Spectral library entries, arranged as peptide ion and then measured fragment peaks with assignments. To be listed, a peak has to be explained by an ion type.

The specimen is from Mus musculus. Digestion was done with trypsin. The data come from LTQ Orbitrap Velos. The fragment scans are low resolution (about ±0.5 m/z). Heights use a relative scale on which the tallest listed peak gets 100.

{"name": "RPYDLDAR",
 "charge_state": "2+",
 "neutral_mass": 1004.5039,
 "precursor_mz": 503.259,
 "productMz": [157.1, 175.1, 246.2, 417.2, 474.4, 532.2, 533.2, 645.3, 742.4, 760.4, 761.5, 849.5, 850.5],
 "rel_int": [2, 8, 85, 4, 11, 18, 3, 4, 7, 100, 36, 5, 3],
 "label": ["y1-H2O", "y1", "y2", "b3", "y4", "b4", "b4 isotope", "b5", "b6-H2O", "b6", "b6 isotope", "y7", "y7 isotope"]}
Certainty: 0.99

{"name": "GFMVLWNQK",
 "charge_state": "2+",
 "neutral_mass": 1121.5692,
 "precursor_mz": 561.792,
 "productMz": [177.1, 205.1, 275.3, 336.3, 389.3, 390.4, 435.2, 575.3, 576.4, 671.4, 688.4, 689.5, 734.4, 735.4, 787.5, 788.6, 976.6, 977.6],
 "rel_int": [13, 8, 10, 31, 71, 16, 49, 95, 28, 13, 100, 38, 60, 26, 37, 8, 3, 2],
 "label": ["a2", "b2", "y2", "b3", "y3", "y3 isotope", "b4", "y4", "y4 isotope", "y5-NH3", "y5", "y5 isotope", "b6", "b6 isotope", "y6", "y6 isotope", "b8", "b8 isotope"]}
Certainty: 0.99

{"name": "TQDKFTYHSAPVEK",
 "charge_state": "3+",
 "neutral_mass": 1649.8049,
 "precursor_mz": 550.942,
 "productMz": [212.2, 230.2, 258.2, 327.3, 370.3, 384.3, 472.3, 511.5, 515.9, 589.9, 630.5, 631.3, 654.2, 688.6, 702.6, 711.6, 753.3, 767.5, 884.5, 930.7, 1031.6, 1032.7, 1179.7],
 "rel_int": [5, 12, 6, 6, 9, 27, 18, 24, 73, 17, 51, 13, 21, 13, 26, 100, 15, 12, 8, 4, 5, 2, 2],
 "label": ["b2-H2O", "b2", "y2-H2O", "b3-H2O", "b9+++", "y7++", "y4", "b8++", "y9++", "y10++", "y6", "y6 isotope", "y11++", "b12++", "y12-H2O++", "y12++", "b13++", "y7", "b7", "y8", "y9", "y9 isotope", "b10"]}
Certainty: 0.99